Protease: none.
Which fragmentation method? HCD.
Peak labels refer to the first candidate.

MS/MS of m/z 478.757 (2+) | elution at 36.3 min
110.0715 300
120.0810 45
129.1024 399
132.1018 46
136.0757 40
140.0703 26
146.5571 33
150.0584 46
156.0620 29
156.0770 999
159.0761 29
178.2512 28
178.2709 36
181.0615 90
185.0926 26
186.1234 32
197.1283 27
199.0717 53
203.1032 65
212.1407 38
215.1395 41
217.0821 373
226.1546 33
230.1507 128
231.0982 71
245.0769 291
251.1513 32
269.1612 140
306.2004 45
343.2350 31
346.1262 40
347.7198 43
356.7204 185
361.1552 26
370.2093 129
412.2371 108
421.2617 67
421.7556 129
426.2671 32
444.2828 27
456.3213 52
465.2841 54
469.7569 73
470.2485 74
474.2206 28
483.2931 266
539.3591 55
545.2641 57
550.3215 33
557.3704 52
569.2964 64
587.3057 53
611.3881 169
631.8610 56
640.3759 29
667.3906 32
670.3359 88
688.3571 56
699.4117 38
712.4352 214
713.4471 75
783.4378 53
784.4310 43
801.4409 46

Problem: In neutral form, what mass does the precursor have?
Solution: From (m/z − 1.00728) × 2 we get 955.499 Da.

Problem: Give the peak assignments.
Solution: y1 156.08, a2 217.08, imm(H) 110.07, b2 245.08, y4 483.29, y6 712.44, y6^2 356.72, y5 611.39, y2 269.16, y3 370.21, int TK 230.15, y7-H2O^2 412.24, b6-H2O 670.34, prec-NH3^2 470.25, prec-H2O^2 469.76, int ET 231.10, int ET-CO 203.10, b5-H2O 569.30, b6 688.36, y4-H2O 465.28, b5 587.31, int KLTL 456.32, b7 801.44, y5^2 306.20, y6-H2O^2 347.72, int LT 215.14, b3 346.13, int TK-H2O 212.14, y2-H2O 251.15, int TKL 343.24, b4 474.22, int TKLT 444.28, int LT-H2O 197.13

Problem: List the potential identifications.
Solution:
1. DETKLTLH (very high)

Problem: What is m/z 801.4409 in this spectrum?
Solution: The signal at m/z 801.4409 corresponds to b7, namely the first 7 residues (DETKLTL), charge 1+.

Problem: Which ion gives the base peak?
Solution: mz=156.0770; ion=y1; description=the last residue (H), charge 1+

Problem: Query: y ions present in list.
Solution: y1, y2, y3, y4, y5 and y6.

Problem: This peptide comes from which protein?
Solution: ATP-dependent RNA helicase DDX39A (DDX39A, O00148), residues 252 to 259; number of other genes with the same peptide: 1.